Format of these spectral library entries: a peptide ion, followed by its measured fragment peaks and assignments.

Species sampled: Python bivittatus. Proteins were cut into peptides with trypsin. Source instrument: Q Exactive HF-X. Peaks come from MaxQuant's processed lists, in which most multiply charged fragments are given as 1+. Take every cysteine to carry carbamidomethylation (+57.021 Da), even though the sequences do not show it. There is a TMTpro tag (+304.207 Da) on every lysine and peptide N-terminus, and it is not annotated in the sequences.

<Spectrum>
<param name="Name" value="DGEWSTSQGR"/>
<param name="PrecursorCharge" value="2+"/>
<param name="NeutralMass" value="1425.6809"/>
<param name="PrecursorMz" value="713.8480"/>
<masses>112.087 158.092 159.092 175.119 216.098 230.170 232.140 233.180 305.215 323.225 420.241 447.231 548.278 606.306 635.311 643.383 686.426 792.385 821.390 861.407 879.417 962.456 980.462 989.442 1007.454 1049.485 1122.479 1194.517 1197.526 1226.539 1235.531 1248.529 1253.547 1266.552 1271.570 1295.553 1299.566 1382.660 1408.677 1426.688</masses>
<heights>1.1 2.0 1.8 4.2 1.1 3.3 1.2 1.2 1.3 4.1 6.6 1.4 1.1 5.9 1.8 1.0 4.4 3.9 8.2 1.5 2.5 1.0 1.4 1.9 29.2 1.1 2.0 1.7 2.8 2.0 1.7 5.4 12.6 38.6 72.3 4.9 2.6 1.9 4.4 100.0</heights>
<ann>"imm R-NH3" "y(1)-NH3" "imm W" "y(1)" "" "" "y(2)" "" "intact tag" "" "b(1)" "y(4)" "y(5)" "b(3)" "y(6)" "" "" "b(4)" "y(7)" "b(5)-H2O" "b(5)" "b(6)-H2O" "b(6)" "y(9)-H2O" "y(9)" "b(7)-H2O" "" "" "" "" "" "" "" "" "" "" "" "" "" "p"</ann>
</Spectrum>
Estimated confidence: confident, 99%

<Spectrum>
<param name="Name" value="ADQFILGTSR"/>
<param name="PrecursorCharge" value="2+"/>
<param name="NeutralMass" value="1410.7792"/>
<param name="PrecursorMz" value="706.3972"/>
<masses>110.072 112.087 120.081 136.076 158.092 175.119 230.170 233.180 305.215 323.225 346.712 362.238 376.251 388.288 418.299 420.221 442.274 451.320 475.320 491.279 532.343 548.373 579.332 619.337 671.406 766.406 793.459 879.490 921.516 1036.545 1179.619 1182.625 1233.630 1238.638 1239.699 1251.656 1256.668 1281.657 1393.775 1411.791</masses>
<heights>66.5 4.0 9.8 20.9 4.7 22.3 16.0 8.4 12.6 22.8 3.7 6.1 5.4 4.9 5.0 4.9 12.0 17.0 3.8 10.6 11.9 5.0 12.1 6.4 4.7 15.0 4.0 10.1 34.1 4.9 3.8 5.5 14.6 11.1 5.5 62.1 100.0 7.0 4.8 80.2</heights>
<ann>"" "imm R-NH3" "imm F" "" "y(1)-NH3" "y(1)" "" "" "intact tag" "" "" "" "b(1)" "" "" "y(4)" "" "" "" "b(2)" "" "" "" "b(3)" "" "b(4)" "y(7)" "b(5)" "y(8)" "y(9)" "" "" "" "" "" "" "" "" "" "p"</ann>
</Spectrum>
Estimated confidence: confident, 99%